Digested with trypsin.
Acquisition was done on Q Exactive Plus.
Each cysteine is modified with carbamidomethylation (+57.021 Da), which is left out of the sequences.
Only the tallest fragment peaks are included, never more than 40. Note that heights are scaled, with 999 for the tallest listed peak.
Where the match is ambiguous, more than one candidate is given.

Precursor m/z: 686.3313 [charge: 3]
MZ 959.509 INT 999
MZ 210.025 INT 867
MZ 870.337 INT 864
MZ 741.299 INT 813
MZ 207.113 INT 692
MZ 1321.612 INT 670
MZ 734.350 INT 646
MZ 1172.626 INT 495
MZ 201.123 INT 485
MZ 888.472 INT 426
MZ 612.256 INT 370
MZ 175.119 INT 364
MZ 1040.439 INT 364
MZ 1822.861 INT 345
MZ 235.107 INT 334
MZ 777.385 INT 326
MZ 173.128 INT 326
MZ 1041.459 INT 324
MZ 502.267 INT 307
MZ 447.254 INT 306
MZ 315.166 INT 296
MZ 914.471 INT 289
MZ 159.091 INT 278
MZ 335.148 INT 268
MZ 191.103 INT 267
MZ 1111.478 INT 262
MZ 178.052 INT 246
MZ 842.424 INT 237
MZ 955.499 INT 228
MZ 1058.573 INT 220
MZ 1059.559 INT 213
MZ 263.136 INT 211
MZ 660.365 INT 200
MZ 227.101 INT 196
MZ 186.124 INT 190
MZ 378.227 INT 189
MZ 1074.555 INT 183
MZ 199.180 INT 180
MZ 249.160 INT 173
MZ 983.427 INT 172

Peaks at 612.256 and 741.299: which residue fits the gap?
The match is glutamate (E): gap 129.043, residue mass 129.043.

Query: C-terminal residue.
R, arginine.

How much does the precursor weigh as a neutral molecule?
2055.972 Da, obtained as 3 × (m/z − 1.00728).

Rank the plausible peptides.
1) FSPEKFPLAGLEENYCR | firm

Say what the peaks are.
- 175.119: y_1
- 335.148: y_2
- 612.256: y_4
- 741.299: y_5
- 870.337: y_6
- 983.427: y_7
- 1040.439: y_8
- 1111.478: y_9
- 1321.612: y_11
- 1822.861: y_15
- 235.107: b_2
- 1074.555: b_10
- 207.113: a_2
- 502.267: int(PEKF)

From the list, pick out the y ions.
y1, y2, y4, y5, y6, y7, y8, y9, y11 and y15.

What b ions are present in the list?
b2 and b10.

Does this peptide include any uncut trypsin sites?
1 found, after K5.

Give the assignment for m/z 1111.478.
That peak, m/z 1111.478, is y_9: the last 9 residues (AGLEENYCR), charge 1+.